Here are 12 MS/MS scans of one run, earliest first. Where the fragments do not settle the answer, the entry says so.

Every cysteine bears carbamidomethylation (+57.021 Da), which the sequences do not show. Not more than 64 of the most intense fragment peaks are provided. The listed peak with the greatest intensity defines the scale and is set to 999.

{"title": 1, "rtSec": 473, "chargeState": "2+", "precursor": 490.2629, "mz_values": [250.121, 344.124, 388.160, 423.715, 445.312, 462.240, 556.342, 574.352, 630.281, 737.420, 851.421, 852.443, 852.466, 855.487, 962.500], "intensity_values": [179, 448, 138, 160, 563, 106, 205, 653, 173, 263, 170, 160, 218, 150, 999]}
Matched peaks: b3-H2O = 388.160, y4 = 445.312, y5-H2O = 556.342, y5 = 574.352, y6 = 737.420
Proposed peptides:
1. QNYEGIKK, probability 90%
Error: -2.2 ppm
Intensity explained: 40%
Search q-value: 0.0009

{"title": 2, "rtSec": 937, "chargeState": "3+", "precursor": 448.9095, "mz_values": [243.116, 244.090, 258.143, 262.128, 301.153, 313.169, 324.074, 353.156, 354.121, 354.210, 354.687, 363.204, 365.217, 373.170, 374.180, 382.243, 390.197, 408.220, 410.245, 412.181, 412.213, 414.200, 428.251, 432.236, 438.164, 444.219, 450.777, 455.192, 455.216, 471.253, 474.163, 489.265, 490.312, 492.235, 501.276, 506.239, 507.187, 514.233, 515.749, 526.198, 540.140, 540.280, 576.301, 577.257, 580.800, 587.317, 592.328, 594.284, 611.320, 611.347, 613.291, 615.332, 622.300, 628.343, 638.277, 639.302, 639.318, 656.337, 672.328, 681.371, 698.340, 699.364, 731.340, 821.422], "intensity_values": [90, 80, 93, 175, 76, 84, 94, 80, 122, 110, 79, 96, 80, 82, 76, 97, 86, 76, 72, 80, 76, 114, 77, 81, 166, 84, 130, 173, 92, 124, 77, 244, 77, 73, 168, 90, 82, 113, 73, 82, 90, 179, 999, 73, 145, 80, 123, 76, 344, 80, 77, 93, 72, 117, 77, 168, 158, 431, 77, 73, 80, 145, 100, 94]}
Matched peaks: y2-H2O = 258.143, int(SVN) = 301.153, y3-NH3 = 373.170, y3 = 390.197, b4-H2O = 410.245, b4 = 428.251, y4-H2O = 471.253, y4 = 489.265, y5 = 576.301, y10 2+ = 580.800, y11-H2O 2+ = 628.343, b6-NH3 = 639.318, b6 = 656.337
Proposed peptides:
1. ALKDNNISVNEK, probability 99%
Error: +1.6 ppm
Intensity explained: 34%
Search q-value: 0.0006
Taxon: Flavobacterium johnsoniae

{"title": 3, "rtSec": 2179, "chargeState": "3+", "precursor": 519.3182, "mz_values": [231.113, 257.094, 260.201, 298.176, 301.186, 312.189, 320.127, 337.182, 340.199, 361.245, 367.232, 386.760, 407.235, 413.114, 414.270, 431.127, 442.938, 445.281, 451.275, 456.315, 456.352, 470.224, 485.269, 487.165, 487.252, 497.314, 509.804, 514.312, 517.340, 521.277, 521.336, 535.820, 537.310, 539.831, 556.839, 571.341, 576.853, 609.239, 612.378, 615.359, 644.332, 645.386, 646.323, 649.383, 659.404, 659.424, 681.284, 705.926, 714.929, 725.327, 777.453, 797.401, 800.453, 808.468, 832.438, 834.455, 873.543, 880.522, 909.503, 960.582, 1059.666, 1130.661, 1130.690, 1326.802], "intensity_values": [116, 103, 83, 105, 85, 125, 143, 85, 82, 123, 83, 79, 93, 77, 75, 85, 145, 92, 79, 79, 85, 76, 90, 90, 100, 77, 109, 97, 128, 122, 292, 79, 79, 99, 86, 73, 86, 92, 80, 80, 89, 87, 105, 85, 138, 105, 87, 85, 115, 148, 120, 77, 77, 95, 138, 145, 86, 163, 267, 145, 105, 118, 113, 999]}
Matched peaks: y2 = 260.201, y7 2+ = 386.760, b5 = 497.314, b11-H2O 2+ = 539.831, y11-H2O 2+ = 556.839, y6 = 659.404, y14-NH3 2+ = 705.926, y8 = 873.543, b9-NH3 = 880.522, y9 = 960.582, y10 = 1059.666, y11 = 1130.690, y13 = 1326.802
Proposed peptides:
1. KTPVAVSTIKAAEIK, probability 99%
Error: -1.1 ppm
Intensity explained: 30%
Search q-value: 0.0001

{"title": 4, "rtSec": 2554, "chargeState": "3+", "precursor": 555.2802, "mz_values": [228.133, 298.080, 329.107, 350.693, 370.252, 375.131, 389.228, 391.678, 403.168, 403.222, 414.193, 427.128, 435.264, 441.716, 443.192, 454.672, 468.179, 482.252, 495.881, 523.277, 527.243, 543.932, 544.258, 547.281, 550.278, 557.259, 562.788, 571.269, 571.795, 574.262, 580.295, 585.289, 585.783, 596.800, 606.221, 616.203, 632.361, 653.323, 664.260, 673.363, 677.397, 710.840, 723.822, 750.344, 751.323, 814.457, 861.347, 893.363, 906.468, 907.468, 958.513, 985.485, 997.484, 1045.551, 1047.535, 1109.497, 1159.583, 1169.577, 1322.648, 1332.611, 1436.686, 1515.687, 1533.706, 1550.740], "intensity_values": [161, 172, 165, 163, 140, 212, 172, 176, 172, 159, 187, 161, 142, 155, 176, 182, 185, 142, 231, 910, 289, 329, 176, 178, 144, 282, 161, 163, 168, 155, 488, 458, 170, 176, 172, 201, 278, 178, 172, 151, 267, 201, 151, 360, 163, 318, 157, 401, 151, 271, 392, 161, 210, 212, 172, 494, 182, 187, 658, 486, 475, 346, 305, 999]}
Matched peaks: b2 = 228.133, y3 = 435.264, y9 2+ = 523.277, y10 2+ = 580.295, y11-NH3 2+ = 653.323, y5 = 677.397, y6 = 814.457, y8 = 958.513, y9 = 1045.551, y10 = 1159.583, y11 = 1322.648, y12 = 1436.686, y13-NH3 = 1533.706, y13 = 1550.740
Proposed peptides:
1. LNNYNSGSHEIFLR, probability 99%
Error: +4.4 ppm
Intensity explained: 35%
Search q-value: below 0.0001

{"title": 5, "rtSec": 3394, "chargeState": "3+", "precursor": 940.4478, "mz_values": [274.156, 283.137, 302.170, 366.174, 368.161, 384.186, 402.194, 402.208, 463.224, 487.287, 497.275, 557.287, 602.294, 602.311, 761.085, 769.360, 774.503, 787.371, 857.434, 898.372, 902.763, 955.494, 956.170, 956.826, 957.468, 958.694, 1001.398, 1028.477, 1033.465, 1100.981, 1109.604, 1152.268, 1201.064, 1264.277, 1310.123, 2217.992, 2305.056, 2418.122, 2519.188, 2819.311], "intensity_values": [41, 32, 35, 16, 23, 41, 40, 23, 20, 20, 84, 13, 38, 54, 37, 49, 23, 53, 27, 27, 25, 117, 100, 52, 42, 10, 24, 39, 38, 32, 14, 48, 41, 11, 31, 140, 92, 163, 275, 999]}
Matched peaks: b3-H2O = 283.137, int(TLS) = 302.170, b4-H2O = 384.186, b4 = 402.194, b5-H2O = 497.275, b6 = 602.311, b9 = 857.434, y20-NH3 2+ = 1100.981, y22-NH3 2+ = 1201.064, y20 = 2217.992, y21 = 2305.056, y22 = 2418.122, y23 = 2519.188, prec = 2819.311
Proposed peptides:
1. NSVTLSPGTLGLSDKDYYNSDDKDSK, probability 60%

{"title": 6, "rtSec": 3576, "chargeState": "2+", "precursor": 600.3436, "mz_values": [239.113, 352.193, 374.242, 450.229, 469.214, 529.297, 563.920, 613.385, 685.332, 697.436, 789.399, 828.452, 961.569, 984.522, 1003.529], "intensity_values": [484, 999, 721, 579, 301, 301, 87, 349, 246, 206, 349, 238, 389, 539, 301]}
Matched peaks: b2 = 239.113, b3 = 352.193, y3 = 374.242, y8 = 961.569
Proposed peptides:
1. THLVDFLVQK, probability 90%
Error: +1.4 ppm
Intensity explained: 43%
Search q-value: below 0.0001

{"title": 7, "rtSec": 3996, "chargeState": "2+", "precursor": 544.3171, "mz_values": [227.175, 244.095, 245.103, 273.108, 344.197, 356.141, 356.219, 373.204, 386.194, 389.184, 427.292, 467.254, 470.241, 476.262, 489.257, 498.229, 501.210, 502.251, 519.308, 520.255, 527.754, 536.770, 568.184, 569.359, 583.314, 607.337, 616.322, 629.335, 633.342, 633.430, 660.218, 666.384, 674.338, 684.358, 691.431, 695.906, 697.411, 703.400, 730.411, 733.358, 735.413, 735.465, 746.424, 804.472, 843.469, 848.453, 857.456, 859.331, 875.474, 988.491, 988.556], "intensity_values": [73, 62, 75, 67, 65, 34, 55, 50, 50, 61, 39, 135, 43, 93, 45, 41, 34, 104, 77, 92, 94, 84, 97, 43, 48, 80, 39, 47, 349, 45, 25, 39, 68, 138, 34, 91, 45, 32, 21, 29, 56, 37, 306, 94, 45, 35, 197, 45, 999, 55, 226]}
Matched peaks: y4 = 519.308, y6 = 746.424, y7-H2O = 857.456, y7 = 875.474, y8 = 988.556
Proposed peptides:
1. VIEQVSTRR, probability 90%
Error: +4.7 ppm
Intensity explained: 37%
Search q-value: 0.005

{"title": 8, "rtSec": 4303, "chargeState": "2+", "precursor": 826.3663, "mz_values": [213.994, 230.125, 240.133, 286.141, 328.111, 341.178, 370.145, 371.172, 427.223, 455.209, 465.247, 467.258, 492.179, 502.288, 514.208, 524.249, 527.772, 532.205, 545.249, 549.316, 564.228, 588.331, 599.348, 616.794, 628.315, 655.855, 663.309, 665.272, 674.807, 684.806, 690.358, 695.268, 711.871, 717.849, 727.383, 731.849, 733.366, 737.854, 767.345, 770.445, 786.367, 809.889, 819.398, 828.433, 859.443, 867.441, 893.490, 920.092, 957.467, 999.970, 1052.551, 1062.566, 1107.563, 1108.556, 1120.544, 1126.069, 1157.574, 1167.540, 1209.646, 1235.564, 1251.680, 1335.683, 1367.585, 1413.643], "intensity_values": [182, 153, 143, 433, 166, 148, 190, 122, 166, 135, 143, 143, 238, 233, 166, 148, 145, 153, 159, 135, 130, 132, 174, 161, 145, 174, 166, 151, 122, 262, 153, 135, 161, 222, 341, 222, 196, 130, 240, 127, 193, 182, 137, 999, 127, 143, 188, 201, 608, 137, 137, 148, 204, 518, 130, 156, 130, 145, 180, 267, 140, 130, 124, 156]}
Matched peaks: b3 = 286.141, y4 = 465.247, int(VYNF) = 524.249, b5 = 532.205, y5 = 628.315, y11-H2O 2+ = 674.807, b6 = 695.268, y6 = 727.383, y7 = 828.433, y8 = 957.467, y9 = 1120.544, y10 = 1235.564
Proposed peptides:
1. GDLMDYETVYNFGK, probability 99%
Error: -3.3 ppm
Intensity explained: 29%
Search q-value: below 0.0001
Taxon: Flavobacterium johnsoniae

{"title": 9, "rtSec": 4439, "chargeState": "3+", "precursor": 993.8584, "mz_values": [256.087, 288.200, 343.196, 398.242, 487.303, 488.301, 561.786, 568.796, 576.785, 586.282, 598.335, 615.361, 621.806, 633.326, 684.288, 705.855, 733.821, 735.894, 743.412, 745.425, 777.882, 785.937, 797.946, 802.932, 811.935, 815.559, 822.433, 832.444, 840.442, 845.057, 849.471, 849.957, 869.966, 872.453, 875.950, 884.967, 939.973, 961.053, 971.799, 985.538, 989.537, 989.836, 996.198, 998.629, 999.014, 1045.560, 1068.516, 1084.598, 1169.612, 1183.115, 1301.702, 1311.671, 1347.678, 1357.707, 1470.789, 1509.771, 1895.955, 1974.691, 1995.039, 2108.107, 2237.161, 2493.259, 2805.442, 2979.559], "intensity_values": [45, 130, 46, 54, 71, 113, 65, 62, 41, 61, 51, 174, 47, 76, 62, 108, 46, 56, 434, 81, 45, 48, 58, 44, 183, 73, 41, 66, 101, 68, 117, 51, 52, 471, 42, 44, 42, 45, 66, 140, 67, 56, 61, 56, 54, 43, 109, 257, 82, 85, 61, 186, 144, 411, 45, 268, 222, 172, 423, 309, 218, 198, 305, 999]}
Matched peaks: y2 = 288.200, int(QTI) = 343.196, int(QVIG) = 398.242, y4 = 487.303, y5-NH3 = 598.335, y5 = 615.361, b12-NH3 2+ = 633.326, b13 2+ = 705.855, y13 2+ = 735.894, y6 = 743.412, b15-H2O 2+ = 802.932, b15 2+ = 811.935, b16 2+ = 840.442, y15 2+ = 849.471, y7 = 872.453, b18-NH3 2+ = 939.973, y8 = 985.538, b20-H2O 2+ = 1045.560, b10 = 1068.516, y9 = 1084.598, b22 2+ = 1183.115, y12 = 1357.707, y13 = 1470.789, b14 = 1509.771, b18 = 1895.955, b19 = 1995.039, b20 = 2108.107, b21 = 2237.161, b23 = 2493.259, b26 = 2805.442, prec = 2979.559
Proposed peptides:
1. SGLKPMDNPQTIQVIGSEVIEQQQAIR, probability 99%
Error: +1.3 ppm
Intensity explained: 73%
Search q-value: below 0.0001
Taxon: Flavobacterium johnsoniae

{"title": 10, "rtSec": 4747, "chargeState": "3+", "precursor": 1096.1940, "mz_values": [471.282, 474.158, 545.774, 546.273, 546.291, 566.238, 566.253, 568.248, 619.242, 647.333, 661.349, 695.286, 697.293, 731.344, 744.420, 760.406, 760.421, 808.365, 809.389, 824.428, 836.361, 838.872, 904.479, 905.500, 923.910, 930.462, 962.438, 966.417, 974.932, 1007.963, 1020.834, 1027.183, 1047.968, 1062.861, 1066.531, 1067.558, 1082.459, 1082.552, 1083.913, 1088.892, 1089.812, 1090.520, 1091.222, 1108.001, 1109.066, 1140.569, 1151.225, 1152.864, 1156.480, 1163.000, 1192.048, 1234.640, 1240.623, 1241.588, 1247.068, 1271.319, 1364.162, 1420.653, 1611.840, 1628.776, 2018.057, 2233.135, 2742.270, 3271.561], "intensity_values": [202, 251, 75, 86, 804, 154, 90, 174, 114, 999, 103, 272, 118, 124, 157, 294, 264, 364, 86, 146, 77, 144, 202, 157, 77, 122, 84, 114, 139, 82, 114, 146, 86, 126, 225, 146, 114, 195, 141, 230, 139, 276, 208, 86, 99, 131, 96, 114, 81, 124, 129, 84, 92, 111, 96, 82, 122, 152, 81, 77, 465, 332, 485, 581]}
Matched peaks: y5 = 546.291, b5 = 566.253, y6 = 647.333, y12 2+ = 661.349, b6 = 695.286, y7 = 760.421, b7 = 808.365, y20 2+ = 1066.531, prec-NH3 3+ = 1090.520, y19 = 2018.057, y21 = 2233.135
Proposed peptides:
1. STYDVEIDMTNPNPVTSTFTDVVLTPNSTK, probability 90%
Error: +0.1 ppm
Intensity explained: 35%
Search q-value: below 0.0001
Taxon: Flavobacterium johnsoniae

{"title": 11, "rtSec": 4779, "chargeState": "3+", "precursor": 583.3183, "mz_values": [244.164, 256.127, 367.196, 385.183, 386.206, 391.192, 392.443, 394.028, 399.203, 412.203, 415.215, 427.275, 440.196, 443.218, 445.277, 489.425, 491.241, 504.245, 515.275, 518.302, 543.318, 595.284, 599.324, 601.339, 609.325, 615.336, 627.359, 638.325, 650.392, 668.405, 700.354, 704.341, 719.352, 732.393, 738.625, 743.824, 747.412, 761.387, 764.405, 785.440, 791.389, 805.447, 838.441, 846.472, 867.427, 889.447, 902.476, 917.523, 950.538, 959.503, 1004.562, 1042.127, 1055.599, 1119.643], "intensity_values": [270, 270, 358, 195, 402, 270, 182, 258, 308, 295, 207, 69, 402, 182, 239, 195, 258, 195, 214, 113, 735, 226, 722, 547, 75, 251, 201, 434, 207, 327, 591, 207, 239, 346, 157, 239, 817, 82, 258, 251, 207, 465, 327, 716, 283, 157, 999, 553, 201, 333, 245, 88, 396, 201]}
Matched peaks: y2 = 244.164, y5 = 543.318, b6-H2O = 700.354, y7 = 747.412, y8 = 846.472, b8 = 902.476, y9 = 917.523
Proposed peptides:
1. IFWPSSIAVFGPTTPK, probability 90%
Error: -0.8 ppm
Intensity explained: 28%
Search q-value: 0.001

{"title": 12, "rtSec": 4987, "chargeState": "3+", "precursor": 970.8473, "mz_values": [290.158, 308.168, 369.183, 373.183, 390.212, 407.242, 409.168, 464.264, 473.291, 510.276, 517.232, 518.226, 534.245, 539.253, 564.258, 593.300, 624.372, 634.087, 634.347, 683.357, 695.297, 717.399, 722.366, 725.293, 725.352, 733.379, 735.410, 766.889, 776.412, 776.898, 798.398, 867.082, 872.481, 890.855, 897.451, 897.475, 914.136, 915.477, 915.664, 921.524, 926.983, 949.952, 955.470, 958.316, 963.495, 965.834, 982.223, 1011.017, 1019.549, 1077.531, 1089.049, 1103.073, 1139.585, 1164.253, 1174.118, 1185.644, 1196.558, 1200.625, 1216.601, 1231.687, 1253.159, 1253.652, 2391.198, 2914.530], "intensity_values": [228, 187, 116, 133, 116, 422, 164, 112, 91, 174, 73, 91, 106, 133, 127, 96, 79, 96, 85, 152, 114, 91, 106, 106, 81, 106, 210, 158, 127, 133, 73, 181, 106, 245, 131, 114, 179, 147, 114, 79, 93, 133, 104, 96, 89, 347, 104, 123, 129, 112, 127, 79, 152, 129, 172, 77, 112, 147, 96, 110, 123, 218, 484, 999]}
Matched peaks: b3-H2O = 290.158, b3 = 308.168, b4 = 407.242, int(HVIN) = 464.264, y9 2+ = 510.276, b7-H2O = 717.399, b7 = 735.410, b16-H2O 2+ = 766.889, y8 = 872.481, y26 3+ = 914.136, b20-H2O 2+ = 1011.017, y9 = 1019.549, y11 = 1231.687, y23 = 2391.198
Proposed peptides:
1. GIHVINTPASSSESVAELVFGHLFSGVR, probability 90%
Error: +5.7 ppm
Intensity explained: 28%
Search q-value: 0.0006

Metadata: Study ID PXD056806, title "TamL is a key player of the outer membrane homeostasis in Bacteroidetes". Sample source (organism): Flavobacterium johnsoniae. Experimental condition: medium: CYE medium. Enzyme used for proteolysis: trypsin. The mass spectrometer was timsTOF Pro.